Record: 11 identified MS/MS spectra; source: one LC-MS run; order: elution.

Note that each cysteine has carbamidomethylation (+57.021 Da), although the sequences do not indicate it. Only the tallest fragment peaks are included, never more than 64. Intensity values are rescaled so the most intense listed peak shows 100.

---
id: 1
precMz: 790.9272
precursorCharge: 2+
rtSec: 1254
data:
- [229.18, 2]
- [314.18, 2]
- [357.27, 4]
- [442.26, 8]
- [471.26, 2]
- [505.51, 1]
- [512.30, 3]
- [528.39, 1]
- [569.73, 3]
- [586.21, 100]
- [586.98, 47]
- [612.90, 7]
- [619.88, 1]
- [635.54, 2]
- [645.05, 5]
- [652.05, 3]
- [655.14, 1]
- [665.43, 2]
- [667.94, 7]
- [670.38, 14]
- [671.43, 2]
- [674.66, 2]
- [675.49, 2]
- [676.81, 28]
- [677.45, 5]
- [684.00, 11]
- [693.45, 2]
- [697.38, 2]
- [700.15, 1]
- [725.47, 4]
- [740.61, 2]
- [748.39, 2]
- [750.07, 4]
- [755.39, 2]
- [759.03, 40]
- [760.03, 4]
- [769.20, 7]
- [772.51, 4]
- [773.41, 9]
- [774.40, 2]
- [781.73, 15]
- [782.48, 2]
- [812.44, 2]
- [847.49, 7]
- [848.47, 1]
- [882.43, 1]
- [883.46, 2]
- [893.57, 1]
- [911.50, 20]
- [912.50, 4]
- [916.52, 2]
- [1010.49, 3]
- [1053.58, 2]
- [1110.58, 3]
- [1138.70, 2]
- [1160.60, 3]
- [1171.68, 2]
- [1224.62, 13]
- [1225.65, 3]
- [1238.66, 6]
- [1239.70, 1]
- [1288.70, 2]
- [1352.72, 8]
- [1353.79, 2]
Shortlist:
- TIKGAGHM[+15.9949]VPTDKPL [99%]
PTMs: oxidation on M8
Chemical formula: C69H117N19O21S
Organism: Homo sapiens
Stretches of unproven order: T1-I2, G4-A5, G6-H7, P10-D12
Ions assigned: y2 229.18; y3 357.27; y6 670.38; y10 1110.58; y12 1238.66; y13++ 684.00; b5 471.26; b7 665.43; b8 812.44; b9 911.50; b12 1224.62; b12++ 612.90; b13 1352.72; b13++ 676.81; b14++ 725.47; prec-H2O++ 781.73; y6 iso1 671.43; b9 iso1 912.50; b12 iso1 1225.65; y12 iso1 1239.70; b13 iso1 1353.79

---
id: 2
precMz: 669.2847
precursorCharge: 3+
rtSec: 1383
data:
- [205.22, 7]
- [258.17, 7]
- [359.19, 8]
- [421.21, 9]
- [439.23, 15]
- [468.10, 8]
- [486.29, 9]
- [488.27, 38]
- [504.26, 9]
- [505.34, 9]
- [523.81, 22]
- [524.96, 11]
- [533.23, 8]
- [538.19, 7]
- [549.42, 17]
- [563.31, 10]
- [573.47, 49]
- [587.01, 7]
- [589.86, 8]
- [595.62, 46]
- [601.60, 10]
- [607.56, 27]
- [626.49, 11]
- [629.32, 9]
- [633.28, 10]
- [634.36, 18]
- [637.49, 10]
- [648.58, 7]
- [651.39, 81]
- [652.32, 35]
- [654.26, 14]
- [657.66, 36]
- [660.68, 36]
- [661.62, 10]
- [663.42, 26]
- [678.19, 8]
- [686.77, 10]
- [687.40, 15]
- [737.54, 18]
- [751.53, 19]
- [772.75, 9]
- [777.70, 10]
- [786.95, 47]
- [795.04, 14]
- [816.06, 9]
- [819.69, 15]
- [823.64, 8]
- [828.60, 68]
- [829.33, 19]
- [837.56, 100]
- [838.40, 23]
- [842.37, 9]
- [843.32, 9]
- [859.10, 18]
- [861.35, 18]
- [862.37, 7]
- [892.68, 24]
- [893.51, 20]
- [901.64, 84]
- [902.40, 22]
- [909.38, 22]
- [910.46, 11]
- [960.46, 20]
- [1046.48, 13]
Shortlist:
- CEKDAQEVHCDEATKW [99%]
PTMs: only the fixed ones
Chemical formula: C82H124N24O31S2
Organism: Homo sapiens
Stretches of unproven order: C1-E2, A5-E7, C10-D11
Ions assigned: y1 205.22; y5 634.36; y7 909.38; y8 1046.48; y8++ 523.81; y9++ 573.47; y12++ 737.54; y13++ 795.04; y14++ 859.10; b4 533.23; b7 861.35; b8 960.46; b9++ 549.42; b11++ 686.77; b12++ 751.53; b13++ 786.95; b14++ 837.56; b15++ 901.64; y4-NH3 488.27; b14-H2O++ 828.60; prec-H2O+++ 663.42; b7 iso1 862.37; y7 iso1 910.46

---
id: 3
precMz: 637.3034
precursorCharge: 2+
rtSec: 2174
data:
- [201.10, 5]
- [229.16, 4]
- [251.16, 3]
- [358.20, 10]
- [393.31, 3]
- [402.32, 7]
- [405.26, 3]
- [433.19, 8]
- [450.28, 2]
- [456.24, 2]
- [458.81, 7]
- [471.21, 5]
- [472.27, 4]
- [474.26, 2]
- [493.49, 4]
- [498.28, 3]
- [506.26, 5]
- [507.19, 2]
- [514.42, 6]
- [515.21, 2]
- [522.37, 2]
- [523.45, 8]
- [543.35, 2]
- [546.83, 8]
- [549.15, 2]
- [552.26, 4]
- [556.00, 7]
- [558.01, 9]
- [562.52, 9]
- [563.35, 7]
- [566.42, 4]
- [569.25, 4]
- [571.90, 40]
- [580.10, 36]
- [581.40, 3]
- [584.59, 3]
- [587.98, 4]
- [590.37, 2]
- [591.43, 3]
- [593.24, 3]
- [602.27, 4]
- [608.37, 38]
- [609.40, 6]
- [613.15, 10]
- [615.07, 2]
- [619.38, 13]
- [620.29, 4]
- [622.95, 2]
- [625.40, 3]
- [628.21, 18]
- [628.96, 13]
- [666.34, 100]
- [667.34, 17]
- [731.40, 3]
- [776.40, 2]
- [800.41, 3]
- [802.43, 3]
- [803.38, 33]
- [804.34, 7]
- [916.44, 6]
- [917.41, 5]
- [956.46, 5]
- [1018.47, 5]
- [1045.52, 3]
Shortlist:
- DLELHPACRY [99%]
PTMs: only the fixed ones
Chemical formula: C55H84N16O17S
Organism: Homo sapiens
Stretches of unproven order: C8-Y10
Ions assigned: y3 498.28; y4 569.25; y5 666.34; y6 803.38; y7 916.44; y8 1045.52; y8++ 523.45; y9++ 580.10; b2 229.16; b3 358.20; b4 471.21; b5 608.37; b7 776.40; y4-NH3 552.26; b5-H2O 590.37; a2 201.10; prec-H2O++ 628.21; b5 iso1 609.40; y5 iso1 667.34; y6 iso1 804.34

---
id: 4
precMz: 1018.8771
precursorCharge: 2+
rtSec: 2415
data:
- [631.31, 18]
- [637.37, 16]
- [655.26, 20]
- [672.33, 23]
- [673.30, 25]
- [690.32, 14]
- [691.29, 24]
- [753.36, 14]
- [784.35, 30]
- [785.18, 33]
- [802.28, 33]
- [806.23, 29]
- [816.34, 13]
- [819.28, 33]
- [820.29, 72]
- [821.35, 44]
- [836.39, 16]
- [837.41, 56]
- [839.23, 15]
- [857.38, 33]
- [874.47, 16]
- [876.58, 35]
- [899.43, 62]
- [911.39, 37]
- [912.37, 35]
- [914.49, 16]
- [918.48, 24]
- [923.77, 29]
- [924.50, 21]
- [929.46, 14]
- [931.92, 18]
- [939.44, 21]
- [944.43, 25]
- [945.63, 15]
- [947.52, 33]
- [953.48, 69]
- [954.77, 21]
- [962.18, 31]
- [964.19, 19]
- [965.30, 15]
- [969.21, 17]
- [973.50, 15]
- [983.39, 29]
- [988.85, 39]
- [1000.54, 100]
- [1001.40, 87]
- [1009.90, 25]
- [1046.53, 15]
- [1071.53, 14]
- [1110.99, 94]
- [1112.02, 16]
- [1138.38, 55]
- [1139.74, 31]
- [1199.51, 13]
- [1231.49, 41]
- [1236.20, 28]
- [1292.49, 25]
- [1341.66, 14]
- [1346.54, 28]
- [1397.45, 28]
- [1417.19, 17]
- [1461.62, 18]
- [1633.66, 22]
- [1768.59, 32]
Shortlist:
- KCDGDDDCGDGSDEELHL [99%]
PTMs: only the fixed ones
Chemical formula: C77H117N23O38S2
Organism: Homo sapiens
Stretches of unproven order: C2-D3, G4-D5, G9-D10, G11-D13, E14-L16
Ions assigned: y8 899.43; y10 1071.53; y11 1231.49; y12 1346.54; y13 1461.62; y15 1633.66; y17++ 954.77; b6 691.29; b7 806.23; b10 1138.38; b13 1397.45; b16 1768.59; b17++ 953.48; b6-H2O 673.30; prec-H2O++ 1009.90

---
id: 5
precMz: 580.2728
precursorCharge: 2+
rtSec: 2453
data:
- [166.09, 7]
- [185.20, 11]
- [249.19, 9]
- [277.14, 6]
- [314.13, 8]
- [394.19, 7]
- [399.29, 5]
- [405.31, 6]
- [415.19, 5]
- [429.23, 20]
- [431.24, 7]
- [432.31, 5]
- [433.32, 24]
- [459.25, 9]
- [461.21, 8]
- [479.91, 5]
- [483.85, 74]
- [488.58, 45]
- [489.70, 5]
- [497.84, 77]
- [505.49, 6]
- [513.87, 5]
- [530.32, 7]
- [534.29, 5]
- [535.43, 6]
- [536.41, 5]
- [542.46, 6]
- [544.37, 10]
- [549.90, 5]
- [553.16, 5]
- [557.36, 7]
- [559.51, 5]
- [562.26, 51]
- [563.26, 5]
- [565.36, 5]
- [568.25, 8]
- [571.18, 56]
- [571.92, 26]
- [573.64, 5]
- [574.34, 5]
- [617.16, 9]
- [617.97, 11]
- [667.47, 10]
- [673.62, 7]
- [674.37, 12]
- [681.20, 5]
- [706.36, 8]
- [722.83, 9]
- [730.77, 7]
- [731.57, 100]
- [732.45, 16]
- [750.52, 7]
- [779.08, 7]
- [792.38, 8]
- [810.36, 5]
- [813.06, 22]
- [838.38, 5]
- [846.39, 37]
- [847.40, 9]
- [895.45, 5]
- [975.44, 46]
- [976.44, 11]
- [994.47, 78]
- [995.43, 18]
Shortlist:
- ALEDGGSAHGVF [99%]
PTMs: none
Chemical formula: C50H74N14O18
Organism: Homo sapiens
Stretches of unproven order: A1-L2, G6-S7
Ions assigned: y1 166.09; y4 459.25; y5 530.32; y7 674.37; y8 731.57; y9 846.39; y10 975.44; y10++ 488.58; b2 185.20; b3 314.13; b4 429.23; b9 838.38; b10 895.45; b11 994.47; b11++ 497.84; a9 810.36; prec-H2O++ 571.18; y8 iso1 732.45; y9 iso1 847.40; b11 iso1 995.43

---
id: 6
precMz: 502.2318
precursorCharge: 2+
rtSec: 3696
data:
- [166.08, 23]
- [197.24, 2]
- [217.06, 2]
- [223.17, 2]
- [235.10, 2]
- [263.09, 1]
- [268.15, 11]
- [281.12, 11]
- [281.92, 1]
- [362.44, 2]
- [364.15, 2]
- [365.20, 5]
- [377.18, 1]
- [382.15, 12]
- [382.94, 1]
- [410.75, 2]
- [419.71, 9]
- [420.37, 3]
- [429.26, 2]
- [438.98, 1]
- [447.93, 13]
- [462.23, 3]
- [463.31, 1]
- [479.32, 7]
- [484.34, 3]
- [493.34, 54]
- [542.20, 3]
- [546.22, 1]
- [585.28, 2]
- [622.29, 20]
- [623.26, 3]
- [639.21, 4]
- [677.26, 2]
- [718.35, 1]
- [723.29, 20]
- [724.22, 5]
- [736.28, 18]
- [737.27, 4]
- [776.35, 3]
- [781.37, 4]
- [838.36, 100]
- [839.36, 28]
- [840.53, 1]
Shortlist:
- VPAPPCTDF [99%]
PTMs: only the fixed ones
Chemical formula: C45H66N10O14S
Organism: Homo sapiens
Stretches of unproven order: V1-A3
Ions assigned: y1 166.08; y2 281.12; y3 382.15; y4 542.20; y5 639.21; y6 736.28; b3 268.15; b4 365.20; b5 462.23; b6 622.29; b7 723.29; b8 838.36; y3-H2O 364.15; prec-H2O++ 493.34; b5 iso1 463.31; b6 iso1 623.26; b7 iso1 724.22; y6 iso1 737.27; b8 iso1 839.36

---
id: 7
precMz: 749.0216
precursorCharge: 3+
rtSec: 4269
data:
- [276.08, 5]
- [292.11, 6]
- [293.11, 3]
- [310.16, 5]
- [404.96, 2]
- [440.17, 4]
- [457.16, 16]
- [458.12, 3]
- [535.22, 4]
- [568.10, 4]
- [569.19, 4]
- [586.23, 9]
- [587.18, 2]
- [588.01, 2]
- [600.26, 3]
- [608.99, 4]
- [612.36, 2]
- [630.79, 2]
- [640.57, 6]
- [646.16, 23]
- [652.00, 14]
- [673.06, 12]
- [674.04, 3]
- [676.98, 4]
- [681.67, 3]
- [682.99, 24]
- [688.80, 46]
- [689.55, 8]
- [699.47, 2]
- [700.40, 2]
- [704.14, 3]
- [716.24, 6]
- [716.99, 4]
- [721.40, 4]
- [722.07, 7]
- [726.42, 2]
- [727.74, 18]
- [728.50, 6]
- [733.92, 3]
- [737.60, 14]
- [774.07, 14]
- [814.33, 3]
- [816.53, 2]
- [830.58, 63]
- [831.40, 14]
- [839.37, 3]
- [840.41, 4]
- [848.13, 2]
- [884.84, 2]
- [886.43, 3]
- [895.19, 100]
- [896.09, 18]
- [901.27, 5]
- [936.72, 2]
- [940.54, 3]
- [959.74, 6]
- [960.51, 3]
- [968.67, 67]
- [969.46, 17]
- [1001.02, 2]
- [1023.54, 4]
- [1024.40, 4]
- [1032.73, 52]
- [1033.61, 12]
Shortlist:
- RQVLDNLTM[+15.9949]EKSDLEM[+15.9949]QY [99%]
PTMs: oxidation on M9 and oxidation on M16
Chemical formula: C93H153N25O35S2
Organism: Homo sapiens
Stretches of unproven order: R1-D5, M9-E10
Ions assigned: y2 310.16; y3 457.16; y4 586.23; y6 814.33; y7 901.27; b5 612.36; b6 726.42; b7 839.37; b8 940.54; b10++ 608.99; b11++ 673.06; b13++ 774.07; b14++ 830.58; b15++ 895.19; b16++ 968.67; b16+++ 646.16; b17++ 1032.73; b17+++ 688.80; y3 iso1 458.12; y4 iso1 587.18

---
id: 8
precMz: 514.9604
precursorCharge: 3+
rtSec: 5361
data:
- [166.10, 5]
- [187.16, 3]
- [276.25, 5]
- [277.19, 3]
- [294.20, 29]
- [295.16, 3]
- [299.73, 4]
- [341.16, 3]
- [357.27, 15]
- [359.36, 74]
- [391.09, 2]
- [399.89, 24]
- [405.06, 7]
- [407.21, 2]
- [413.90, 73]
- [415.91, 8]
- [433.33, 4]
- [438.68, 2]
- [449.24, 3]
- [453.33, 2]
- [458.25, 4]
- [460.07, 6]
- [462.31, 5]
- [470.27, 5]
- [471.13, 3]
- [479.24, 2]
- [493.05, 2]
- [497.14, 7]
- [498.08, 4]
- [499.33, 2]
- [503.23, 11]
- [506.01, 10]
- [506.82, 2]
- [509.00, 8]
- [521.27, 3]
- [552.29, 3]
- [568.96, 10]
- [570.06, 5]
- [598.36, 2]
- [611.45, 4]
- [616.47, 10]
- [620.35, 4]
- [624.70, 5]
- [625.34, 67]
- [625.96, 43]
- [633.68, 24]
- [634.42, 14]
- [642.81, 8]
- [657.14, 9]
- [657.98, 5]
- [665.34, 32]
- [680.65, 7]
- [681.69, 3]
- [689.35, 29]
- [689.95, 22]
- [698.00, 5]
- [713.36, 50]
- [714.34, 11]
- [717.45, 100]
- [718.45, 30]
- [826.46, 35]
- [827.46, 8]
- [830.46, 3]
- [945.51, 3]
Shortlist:
- RALEQDLPVNIKF [99%]
PTMs: none
Chemical formula: C70H115N19O20
Organism: Homo sapiens
Stretches of unproven order: R1-L3
Ions assigned: y1 166.10; y2 294.20; y3 407.21; y4 521.27; y5 620.35; y6 717.45; y6++ 359.36; y7 830.46; y7++ 415.91; y8 945.51; b3 341.16; b4 470.27; b5 598.36; b6 713.36; b6++ 357.27; b7 826.46; b7++ 413.90; b8++ 462.31; b10++ 568.96; b11++ 625.34; b12++ 689.35; b11-H2O++ 616.47; b6 iso1 714.34; y6 iso1 718.45; b7 iso1 827.46

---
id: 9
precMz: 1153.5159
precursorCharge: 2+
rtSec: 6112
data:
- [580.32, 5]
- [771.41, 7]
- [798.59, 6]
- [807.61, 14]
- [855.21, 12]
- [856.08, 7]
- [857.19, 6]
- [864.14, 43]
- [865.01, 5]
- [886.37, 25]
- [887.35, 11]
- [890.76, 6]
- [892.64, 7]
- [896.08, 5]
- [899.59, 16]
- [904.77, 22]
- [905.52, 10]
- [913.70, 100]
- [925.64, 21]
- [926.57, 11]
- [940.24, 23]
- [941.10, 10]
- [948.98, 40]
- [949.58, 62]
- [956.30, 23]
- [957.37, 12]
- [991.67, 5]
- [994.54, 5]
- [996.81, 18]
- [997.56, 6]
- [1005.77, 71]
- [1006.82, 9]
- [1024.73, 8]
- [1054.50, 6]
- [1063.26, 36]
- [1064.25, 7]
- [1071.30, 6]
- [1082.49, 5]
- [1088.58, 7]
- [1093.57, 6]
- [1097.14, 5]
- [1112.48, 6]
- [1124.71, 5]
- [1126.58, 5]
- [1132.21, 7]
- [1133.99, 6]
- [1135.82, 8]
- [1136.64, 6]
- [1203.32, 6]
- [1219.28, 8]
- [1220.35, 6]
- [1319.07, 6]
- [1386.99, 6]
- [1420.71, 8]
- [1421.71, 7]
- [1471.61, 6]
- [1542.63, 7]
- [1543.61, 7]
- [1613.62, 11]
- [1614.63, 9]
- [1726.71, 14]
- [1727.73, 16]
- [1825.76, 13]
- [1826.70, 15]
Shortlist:
- RQPNCDDPETEEAALVAIDY [99%]
PTMs: only the fixed ones
Chemical formula: C96H148N26O38S
Organism: Homo sapiens
Stretches of unproven order: R1-D6, P8-E9
Ions assigned: y5 580.32; y10 1093.57; y13 1420.71; b6 771.41; b7 886.37; b9 1112.48; b12 1471.61; b13 1542.63; b14 1613.62; b14++ 807.61; b15 1726.71; b15++ 864.14; b16 1825.76; b16++ 913.70; b17++ 948.98; b18++ 1005.77; b19++ 1063.26; b7 iso1 887.35; y13 iso1 1421.71; b13 iso1 1543.61; b14 iso1 1614.63; b15 iso1 1727.73; b16 iso1 1826.70

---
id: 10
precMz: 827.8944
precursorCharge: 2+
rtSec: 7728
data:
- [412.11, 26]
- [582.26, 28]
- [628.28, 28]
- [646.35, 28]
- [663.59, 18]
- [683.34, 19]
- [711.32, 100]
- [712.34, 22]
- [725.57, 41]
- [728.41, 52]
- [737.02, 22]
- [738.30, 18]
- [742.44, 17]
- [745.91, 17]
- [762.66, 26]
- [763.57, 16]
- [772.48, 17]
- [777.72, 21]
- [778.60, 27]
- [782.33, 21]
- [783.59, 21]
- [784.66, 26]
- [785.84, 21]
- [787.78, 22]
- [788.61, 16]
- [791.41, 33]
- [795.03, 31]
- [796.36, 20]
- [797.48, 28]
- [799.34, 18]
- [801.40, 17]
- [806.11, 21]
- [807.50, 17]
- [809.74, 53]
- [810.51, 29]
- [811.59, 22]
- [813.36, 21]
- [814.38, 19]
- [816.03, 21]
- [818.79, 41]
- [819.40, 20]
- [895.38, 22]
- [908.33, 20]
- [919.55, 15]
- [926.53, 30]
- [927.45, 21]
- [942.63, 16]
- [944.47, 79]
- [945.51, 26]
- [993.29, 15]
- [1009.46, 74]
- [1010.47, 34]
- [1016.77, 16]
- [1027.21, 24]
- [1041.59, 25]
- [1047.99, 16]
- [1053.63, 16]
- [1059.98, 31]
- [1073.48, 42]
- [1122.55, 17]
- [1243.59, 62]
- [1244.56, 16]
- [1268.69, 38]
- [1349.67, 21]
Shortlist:
- STQDTINAIEGLTEY [90%]
PTMs: none
Chemical formula: C70H111N17O29
Organism: Homo sapiens
Stretches of unproven order: S1-T5, A8-I9, G11-L12, T13-Y15
Ions assigned: y3 412.11; y5 582.26; y6 711.32; y8 895.38; y9 1009.46; y10 1122.55; b6 646.35; b9 944.47; b10 1073.48; b12 1243.59; b6-H2O 628.28; b8-H2O 813.36; b9-H2O 926.53; prec-H2O++ 818.79; y6 iso1 712.34; b9 iso1 945.51; y9 iso1 1010.47; b12 iso1 1244.56

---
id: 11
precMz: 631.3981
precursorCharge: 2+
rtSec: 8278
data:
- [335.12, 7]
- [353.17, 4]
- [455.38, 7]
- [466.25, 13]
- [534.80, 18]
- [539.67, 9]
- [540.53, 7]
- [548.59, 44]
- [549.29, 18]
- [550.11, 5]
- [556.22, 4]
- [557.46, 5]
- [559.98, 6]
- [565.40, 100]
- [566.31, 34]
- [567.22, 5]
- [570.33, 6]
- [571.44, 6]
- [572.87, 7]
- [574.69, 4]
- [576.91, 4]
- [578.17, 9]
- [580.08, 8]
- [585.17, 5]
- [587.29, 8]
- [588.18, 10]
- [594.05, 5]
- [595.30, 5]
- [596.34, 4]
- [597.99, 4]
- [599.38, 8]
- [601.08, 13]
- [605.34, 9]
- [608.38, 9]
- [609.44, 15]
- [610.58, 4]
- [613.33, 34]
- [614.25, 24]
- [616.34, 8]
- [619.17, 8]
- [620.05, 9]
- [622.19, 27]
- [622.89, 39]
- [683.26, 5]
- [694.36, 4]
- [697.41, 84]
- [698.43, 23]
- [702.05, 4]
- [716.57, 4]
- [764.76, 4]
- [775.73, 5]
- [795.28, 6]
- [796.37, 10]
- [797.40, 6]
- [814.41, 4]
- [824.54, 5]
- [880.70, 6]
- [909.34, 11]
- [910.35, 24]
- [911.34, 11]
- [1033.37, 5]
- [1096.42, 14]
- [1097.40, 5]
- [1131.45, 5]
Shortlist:
- [-17.0265]-QKILVPIQQVL [90%]
PTMs: cyclisation to pyroglutamate on the N-terminus
Chemical formula: C60H104N14O15
Organism: Homo sapiens
Stretches of unproven order: Q1-I3, P6-L11
Ions assigned: y6 697.41; y7 796.37; y8 909.34; b3 353.17; b4 466.25; b5 565.40; b3-H2O 335.12; prec-H2O++ 622.19; b5 iso1 566.31; y6 iso1 698.43; y7 iso1 797.40

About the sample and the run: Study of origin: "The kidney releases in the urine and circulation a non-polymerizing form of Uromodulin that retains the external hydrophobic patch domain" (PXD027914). The sample is from Homo sapiens. Recorded for this sample: method: Orbitrap Fusion Lumos, chymotrypsin digest, CID. The digestion used chymotrypsin. Tandem mass spectra were obtained by CID. Fragment tolerance: 0.5 m/z.